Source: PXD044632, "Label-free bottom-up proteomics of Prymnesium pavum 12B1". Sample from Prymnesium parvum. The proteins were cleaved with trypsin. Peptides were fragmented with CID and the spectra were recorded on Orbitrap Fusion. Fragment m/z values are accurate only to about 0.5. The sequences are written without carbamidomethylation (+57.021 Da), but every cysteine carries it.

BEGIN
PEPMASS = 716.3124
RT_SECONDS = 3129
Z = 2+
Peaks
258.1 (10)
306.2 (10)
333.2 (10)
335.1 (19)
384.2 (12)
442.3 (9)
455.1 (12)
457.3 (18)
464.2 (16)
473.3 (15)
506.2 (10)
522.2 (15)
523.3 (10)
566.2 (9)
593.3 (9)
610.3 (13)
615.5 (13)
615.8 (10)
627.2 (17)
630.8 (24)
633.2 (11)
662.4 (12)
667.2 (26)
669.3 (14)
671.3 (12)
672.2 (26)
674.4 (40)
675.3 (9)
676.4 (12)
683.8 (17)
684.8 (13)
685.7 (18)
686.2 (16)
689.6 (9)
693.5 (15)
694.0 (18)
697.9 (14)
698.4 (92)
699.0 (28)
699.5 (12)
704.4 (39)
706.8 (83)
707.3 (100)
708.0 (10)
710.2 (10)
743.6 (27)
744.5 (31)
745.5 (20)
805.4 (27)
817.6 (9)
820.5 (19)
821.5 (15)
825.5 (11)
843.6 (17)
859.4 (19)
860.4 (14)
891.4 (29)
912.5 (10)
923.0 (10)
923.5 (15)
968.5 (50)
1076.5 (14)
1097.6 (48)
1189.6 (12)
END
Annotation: b3 335.1; b4 464.2; b5-17 610.3; b5 627.2; y10^2 630.8; y5 633.2; y6 704.4; parent-18^2 707.3; y7 805.4; y8 968.5; y9 1097.6
Plausible peptides:
#1 NGYEYTAEEVEK	0.99
Formula: C62H90N14O25
Bond coverage: 6 of 11
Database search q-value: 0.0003
Protein match: Plus3 domain-containing protein (AB1Y20_003539, A0AB34J7F7)
Protein positions: 328-339
Measured neutral mass: 1430.610 Da
Residues whose order the peaks leave open: N1-G2, E8-K12